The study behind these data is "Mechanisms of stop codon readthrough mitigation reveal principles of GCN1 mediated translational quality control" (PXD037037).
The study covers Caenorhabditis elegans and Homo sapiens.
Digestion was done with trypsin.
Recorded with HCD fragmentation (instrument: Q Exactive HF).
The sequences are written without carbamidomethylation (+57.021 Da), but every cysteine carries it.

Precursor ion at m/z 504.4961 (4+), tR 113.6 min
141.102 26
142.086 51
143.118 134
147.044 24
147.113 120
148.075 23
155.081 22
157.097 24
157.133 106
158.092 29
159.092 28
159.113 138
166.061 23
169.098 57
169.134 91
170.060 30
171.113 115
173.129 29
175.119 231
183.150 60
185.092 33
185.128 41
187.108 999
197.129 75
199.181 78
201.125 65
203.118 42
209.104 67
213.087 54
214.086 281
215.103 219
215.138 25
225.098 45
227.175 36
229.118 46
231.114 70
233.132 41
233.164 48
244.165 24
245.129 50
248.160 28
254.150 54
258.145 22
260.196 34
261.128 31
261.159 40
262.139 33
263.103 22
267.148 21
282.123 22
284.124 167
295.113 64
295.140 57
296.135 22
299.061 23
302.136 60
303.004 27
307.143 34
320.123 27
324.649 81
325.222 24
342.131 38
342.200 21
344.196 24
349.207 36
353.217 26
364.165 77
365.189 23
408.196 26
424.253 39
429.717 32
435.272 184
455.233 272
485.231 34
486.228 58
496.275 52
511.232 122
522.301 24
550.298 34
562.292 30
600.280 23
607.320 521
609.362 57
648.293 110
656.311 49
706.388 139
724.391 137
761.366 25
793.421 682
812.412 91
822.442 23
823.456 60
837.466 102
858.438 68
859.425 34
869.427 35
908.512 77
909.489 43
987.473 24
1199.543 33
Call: FM(ox)LLAHSPDEPIHFGCK
Certainty: 0.90
Formula: C91H135N23O25S2; Calculated monoisotopic mass: 2013.9441 Da; Cleavages seen: 12 of 16; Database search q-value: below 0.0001; Protein: Glycoprotein-N-acetylgalactosamine 3-beta-galactosyltransferase 1 (C38H2.2, Q18515); Position in protein: 198-214; Species: Caenorhabditis elegans; Residues whose order the peaks leave open: F1-M2, L4-H6, P8-D9
Assignments: 147.113 = y1 | 231.114 = b2-CH4SO | 295.113 = b2 | 307.143 = y2 | 324.649 = y5++ | 344.196 = b3-CH4SO | 364.165 = y3 | 365.189 = b6++ | 408.196 = b3 | 429.717 = y7++ | 485.231 = y8-H2O++ | 511.232 = y4 | 600.280 = y10++ | 648.293 = y5 | 761.366 = y6 | 858.438 = y7 | 987.473 = y8 | 1199.543 = y10